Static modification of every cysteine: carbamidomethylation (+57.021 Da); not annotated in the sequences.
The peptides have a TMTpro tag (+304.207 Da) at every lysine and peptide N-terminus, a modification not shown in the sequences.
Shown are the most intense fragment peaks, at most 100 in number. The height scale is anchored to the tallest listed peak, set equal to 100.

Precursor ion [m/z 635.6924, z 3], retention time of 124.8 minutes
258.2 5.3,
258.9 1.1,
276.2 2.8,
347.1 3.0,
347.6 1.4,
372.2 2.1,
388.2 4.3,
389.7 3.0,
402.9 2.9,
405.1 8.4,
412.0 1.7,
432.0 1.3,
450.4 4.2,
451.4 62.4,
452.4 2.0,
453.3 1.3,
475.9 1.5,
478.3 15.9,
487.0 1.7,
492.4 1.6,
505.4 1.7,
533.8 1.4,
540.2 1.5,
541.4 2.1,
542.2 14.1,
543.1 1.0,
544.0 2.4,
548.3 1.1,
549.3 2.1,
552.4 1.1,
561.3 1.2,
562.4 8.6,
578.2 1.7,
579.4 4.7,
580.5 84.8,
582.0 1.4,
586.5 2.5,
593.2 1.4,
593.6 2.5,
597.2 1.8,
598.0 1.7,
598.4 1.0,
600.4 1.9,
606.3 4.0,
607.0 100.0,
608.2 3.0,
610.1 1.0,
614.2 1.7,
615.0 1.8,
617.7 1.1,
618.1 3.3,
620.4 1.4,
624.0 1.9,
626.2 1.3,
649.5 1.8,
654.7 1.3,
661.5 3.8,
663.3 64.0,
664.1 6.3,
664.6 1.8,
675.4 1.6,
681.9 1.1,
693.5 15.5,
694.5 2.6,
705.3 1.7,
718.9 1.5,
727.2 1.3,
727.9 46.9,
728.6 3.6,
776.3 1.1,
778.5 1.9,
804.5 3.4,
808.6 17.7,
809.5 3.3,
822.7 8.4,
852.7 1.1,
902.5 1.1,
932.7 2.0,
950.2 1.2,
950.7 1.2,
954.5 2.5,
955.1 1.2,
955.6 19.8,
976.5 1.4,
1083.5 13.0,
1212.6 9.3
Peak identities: [(451.4, "y1"), (580.5, "y2"), (693.5, "y3"), (822.7, "y4"), (549.3, "y6^2"), (661.5, "b3"), (808.6, "b4"), (405.1, "b4^2"), (955.6, "b5"), (478.3, "b5^2"), (1083.5, "b6"), (542.2, "b6^2"), (1212.6, "b7"), (607.0, "b7^2"), (663.3, "b8^2"), (727.9, "b9^2"), (562.4, "y2-H2O"), (804.5, "y4-H2O"), (452.4, "y1 iso1"), (694.5, "y3 iso1"), (809.5, "b4 iso1")]
Shortlist:
  LENFFQELEK - almost certain
Modifications: only the fixed ones | Calculated mass: 1904.0541 Da | Precursor error: +0.7 ppm | Intensity explained: 80% | Taxon: Mus musculus | Specificity: one end was not made by the enzyme | Order taken from the database: L1-N3

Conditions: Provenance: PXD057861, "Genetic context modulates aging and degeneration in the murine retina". Sample origin: Mus musculus. Proteomics part of a multi-omics study of retinal aging across nine genetically diverse mouse strains (C57BL/6J, 129S1/SvImJ, NZO/HlLtJ, WSB/EiJ, CAST/EiJ, PWK/PhJ, NOD/ShiLtJ, A/J, BALB/cJ) at 4, 12 and 18+ months in both sexes. Retinal samples were randomized into TMTpro 16-plex multiplexes with a pooled carrier channel, so each run mixes strains and ages. Sample conditions: material: retina; mixed conditions: nine mouse strains at 4, 12 and 18 months, both sexes, plus pooled carrier channel. The digest was prepared with trypsin. Mass spectrometer: Orbitrap Eclipse. Fragmentation method: CID. Fragment m/z values are accurate only to about 0.5.